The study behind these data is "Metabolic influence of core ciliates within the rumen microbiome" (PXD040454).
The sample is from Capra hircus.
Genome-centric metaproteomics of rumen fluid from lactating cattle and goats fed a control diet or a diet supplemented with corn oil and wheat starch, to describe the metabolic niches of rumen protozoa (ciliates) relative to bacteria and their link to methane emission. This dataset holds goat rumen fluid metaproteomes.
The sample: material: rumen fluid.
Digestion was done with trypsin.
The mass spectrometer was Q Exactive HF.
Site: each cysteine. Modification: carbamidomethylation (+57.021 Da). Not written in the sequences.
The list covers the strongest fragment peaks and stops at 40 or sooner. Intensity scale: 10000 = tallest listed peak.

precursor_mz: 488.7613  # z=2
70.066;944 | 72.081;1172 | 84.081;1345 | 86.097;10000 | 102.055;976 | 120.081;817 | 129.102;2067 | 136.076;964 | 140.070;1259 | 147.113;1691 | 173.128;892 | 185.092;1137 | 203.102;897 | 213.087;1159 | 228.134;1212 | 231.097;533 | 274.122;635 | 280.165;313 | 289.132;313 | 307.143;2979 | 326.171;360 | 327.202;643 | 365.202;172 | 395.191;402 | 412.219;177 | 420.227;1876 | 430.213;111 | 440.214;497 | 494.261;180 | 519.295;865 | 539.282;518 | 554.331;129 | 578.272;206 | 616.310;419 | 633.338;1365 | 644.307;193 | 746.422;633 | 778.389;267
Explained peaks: 147.113 y1 +K; 307.143 y2 +C; 420.227 y3 +L; 519.295 y4 +V; 633.338 y5 +N; 746.422 y6 +L; 231.097 b2 +ET; 129.102 y1-H2O; 289.132 y2-H2O; 616.310 y5-NH3; 365.202 y6-NH3²⁺; 213.087 b2-H2O; 326.171 b3-H2O; 440.214 b4-H2O; 539.282 b5-H2O; 102.055 a1; 203.102 a2; 228.134 internal LN; 274.122 internal LC; 327.202 internal LNV; 72.081 immonium V; 84.081 immonium K-NH3; 86.097 immonium L/I
Putative IDs: {"ETLNVLCK": "high, 99%"}
Formula: C41H73N11O14S
Calculated monoisotopic mass: 975.5059 Da
Precursor mass error: +2.2 ppm
Intensity explained: 80%
Bond coverage: 6 of 7
Protein match: Lipase (LOC108634007, A0A452DN07)
Species: Capra hircus
Order not shown by the fragments: E1-T2